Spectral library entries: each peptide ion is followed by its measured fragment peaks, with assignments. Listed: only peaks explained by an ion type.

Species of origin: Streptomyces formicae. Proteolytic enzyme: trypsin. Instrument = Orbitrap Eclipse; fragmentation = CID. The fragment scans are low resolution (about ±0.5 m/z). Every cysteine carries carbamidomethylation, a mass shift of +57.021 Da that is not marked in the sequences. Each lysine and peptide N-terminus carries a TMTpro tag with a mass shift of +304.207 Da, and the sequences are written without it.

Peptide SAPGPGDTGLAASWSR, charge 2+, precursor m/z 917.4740
364.16	2	a1
392.19	18	b1
435.27	6	a2
445.32	7	b2-H2O
463.28	31	b2
535.20	4	y4
606.27	5	y5
617.40	6	b4
677.31	5	y6
721.79	3	y15++
847.45	4	y8
886.52	42	b7
887.48	6	b7 13C
908.44	9	parent-H2O++
930.43	2	y9-H2O
948.47	60	y9
949.40	9	y9 13C
987.40	2	b8
1044.45	2	b9
1063.59	2	y10
1120.55	2	y11
1157.59	6	b10
1217.57	12	y12
1218.58	2	y12 13C
1228.62	7	b11
1274.58	9	y13
1275.60	2	y13 13C
1299.65	7	b12
1353.59	3	y14-H2O
1368.59	2	b13-H2O
1371.62	100	y14
1386.70	3	b13
1424.63	2	y15-H2O
1442.66	19	y15
1443.63	4	y15 13C
1659.78	5	b15
1660.73	2	b15 13C
Confidence in the match: 99%